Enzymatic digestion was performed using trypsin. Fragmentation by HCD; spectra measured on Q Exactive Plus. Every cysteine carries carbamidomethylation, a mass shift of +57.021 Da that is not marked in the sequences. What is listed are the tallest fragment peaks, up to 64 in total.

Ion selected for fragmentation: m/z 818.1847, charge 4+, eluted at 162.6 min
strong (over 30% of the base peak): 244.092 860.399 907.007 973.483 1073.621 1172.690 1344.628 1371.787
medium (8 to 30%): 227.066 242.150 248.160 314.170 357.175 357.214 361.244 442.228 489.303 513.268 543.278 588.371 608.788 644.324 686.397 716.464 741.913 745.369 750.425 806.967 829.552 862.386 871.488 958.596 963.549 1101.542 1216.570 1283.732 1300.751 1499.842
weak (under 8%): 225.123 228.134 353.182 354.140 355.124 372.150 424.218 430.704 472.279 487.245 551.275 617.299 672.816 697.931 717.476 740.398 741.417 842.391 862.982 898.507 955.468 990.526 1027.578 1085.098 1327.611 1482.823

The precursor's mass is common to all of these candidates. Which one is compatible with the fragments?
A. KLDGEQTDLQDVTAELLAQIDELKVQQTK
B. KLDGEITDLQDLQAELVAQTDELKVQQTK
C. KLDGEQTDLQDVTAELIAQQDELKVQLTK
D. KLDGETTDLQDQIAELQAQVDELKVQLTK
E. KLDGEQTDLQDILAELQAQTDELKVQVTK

It is D, KLDGETTDLQDQIAELQAQVDELKVQLTK. Matches among the b and y ions: 3 for A, 3 for B, 10 for C, 34 for D and 3 for E.

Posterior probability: 0.99
Fragment matches: 228.134 = QV internal, 242.150 = LQ internal, 244.092 = QD internal, 248.160 = y(2), 314.170 = IAE internal, 357.175 = DLQ internal, 357.214 = b(3), 361.244 = y(3), 372.150 = QDQ internal, 430.704 = b(8)++, 442.228 = QIAE internal, 472.279 = y(4)-NH3, 487.245 = b(9)++, 489.303 = y(4), 543.278 = b(5), 551.275 = b(10)++, 588.371 = y(5), 608.788 = b(11)++, 644.324 = b(6), 672.816 = b(12)++, 686.397 = y(12)++, 716.464 = y(6), 741.417 = y(13)-H2O++, 741.913 = y(13)-NH3++, 745.369 = b(7), 750.425 = y(13)++, 806.967 = y(14)++, 829.552 = y(7), 842.391 = b(8)-H2O, 860.399 = b(8), 862.982 = y(15)-NH3++, 871.488 = y(15)++, 907.007 = y(16)++, 955.468 = b(9)-H2O, 958.596 = y(8), 963.549 = y(17)++, 973.483 = b(9), 1027.578 = y(18)++, 1073.621 = y(9), 1085.098 = y(19)++, 1101.542 = b(10), 1172.690 = y(10), 1216.570 = b(11), 1283.732 = y(11)-NH3, 1300.751 = y(11), 1327.611 = b(12)-NH3, 1344.628 = b(12), 1371.787 = y(12), 1482.823 = y(13)-NH3, 1499.842 = y(13)